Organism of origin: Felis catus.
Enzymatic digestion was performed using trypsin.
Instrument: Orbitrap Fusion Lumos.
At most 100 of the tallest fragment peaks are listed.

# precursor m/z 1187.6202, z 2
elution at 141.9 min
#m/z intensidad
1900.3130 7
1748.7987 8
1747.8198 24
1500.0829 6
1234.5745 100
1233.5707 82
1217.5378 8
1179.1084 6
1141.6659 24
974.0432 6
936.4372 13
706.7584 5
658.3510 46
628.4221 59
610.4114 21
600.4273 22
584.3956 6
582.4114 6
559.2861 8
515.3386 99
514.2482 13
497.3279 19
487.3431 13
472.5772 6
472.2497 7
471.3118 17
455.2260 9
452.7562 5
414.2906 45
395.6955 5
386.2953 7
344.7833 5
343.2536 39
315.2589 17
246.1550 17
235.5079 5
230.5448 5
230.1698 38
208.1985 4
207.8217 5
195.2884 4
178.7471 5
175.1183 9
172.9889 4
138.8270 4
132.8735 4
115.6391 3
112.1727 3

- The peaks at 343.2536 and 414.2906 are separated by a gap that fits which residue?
  The separation is 71.0370, consistent with alanine (A) at residue mass 71.0371.

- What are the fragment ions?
  175.1183: y1 +R | 246.1550: y2 +A | 472.2497: y4 +PE | 559.2861: y5 +S | 658.3510: y6 +V | 936.4372: y8 +YD | 1233.5707: y11 +PAE | 343.2536: b1 +(+229.16)-L | 414.2906: b2 +A | 515.3386: b3 +T | 628.4221: b4 +L | 1141.6659: b9 | 455.2260: y4-NH3 | 497.3279: b3-H2O | 610.4114: b4-H2O | 315.2589: a1 | 386.2953: a2 | 487.3431: a3 | 600.4273: a4 | 1179.1084: p-NH3²⁺ | 514.2482: int. PSTLD | 230.1698: intact tag | 1234.5745: y11 isotope

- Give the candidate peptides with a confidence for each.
  * (+229.16)-LATLPSTLDPAEYDVSPEAR, very high

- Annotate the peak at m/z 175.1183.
  The annotation at m/z 175.1183 is y1, which stands for the last residue (R), charge 1+.

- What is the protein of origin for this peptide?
  NADH dehydrogenase [ubiquinone] 1 beta subcomplex subunit 4 (NDUFB4, A0ABI7YHT9), residues 11 to 30.

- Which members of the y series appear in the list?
  y1, y2, y4, y5, y6, y8 and y11.